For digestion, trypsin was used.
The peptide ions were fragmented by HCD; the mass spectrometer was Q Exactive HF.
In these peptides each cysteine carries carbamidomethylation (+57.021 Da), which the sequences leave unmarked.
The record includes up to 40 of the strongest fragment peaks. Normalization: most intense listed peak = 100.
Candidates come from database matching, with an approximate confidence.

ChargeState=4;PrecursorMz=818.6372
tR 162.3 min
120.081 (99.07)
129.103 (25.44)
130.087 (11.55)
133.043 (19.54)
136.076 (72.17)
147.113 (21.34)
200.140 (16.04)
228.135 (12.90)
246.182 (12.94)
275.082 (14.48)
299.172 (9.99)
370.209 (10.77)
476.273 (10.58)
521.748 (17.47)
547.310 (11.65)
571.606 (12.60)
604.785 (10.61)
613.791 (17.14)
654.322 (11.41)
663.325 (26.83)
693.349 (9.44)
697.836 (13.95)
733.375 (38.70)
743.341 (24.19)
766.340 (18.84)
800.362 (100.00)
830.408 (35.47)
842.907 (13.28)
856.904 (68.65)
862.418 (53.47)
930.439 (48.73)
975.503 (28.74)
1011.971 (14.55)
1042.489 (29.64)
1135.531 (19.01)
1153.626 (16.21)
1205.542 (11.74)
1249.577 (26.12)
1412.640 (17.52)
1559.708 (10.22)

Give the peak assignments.
mz,ion
147.113,y(1) +K
246.182,y(2) +V
476.273,y(4) +TE
547.310,y(5) +A
733.375,y(7) +GE
862.418,y(8) +E
975.503,y(9) +I
1135.531,y(10) +C
1249.577,y(11) +N
1412.640,y(12) +Y
1559.708,y(13) +F
693.349,b(6)
830.408,b(7) +H
1042.489,b(9) +PD
521.748,b(9)^2+
613.791,b(11)^2+ +PS
663.325,b(12)^2+ +V
743.341,b(13)^2+ +C
800.362,b(14)^2+ +N
856.904,b(15)^2+ +I
571.606,b(15)^3+
930.439,b(16)^2+ +F
1011.971,b(17)^2+ +Y
766.340,b(19)^3+ +NC
1205.542,b(20)^2+ +I
129.103,y(1)-H2O
130.087,y(1)-NH3
604.785,b(11)-H2O^2+
654.322,b(12)-H2O^2+
200.140,internal-NI-CO
228.135,internal-NI
275.082,internal-CN
120.081,imm F
133.043,imm C(cam)
136.076,imm Y

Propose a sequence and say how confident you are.
1) RNGFFAHPDPSVCNIFYNCIEGEATEVK 0.99